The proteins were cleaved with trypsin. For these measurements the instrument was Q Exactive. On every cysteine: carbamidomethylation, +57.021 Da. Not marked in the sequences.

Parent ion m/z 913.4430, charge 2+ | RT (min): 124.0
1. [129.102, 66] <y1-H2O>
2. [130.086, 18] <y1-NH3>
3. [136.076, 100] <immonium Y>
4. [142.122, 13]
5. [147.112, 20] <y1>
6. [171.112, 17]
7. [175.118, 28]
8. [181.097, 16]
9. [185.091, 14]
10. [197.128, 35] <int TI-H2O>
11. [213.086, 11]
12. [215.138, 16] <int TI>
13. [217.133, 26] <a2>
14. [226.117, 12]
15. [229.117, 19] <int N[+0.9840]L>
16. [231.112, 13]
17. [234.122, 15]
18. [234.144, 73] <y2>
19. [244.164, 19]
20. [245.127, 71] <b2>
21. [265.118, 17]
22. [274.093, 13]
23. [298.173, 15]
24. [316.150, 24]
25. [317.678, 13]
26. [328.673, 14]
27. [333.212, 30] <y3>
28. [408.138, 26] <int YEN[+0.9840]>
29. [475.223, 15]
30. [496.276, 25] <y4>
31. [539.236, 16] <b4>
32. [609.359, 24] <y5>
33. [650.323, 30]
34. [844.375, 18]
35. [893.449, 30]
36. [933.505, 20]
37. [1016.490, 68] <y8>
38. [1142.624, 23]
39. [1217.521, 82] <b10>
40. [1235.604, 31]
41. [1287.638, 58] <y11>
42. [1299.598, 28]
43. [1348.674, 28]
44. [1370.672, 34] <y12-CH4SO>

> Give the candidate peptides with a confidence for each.
FPFM[+15.9949]GTIYEN[+0.9840]LYVSK
Certainty: fairly confident
Also possible: none found

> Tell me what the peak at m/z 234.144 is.
It is y2 at m/z 234.144: the last 2 residues (SK), charge 1+.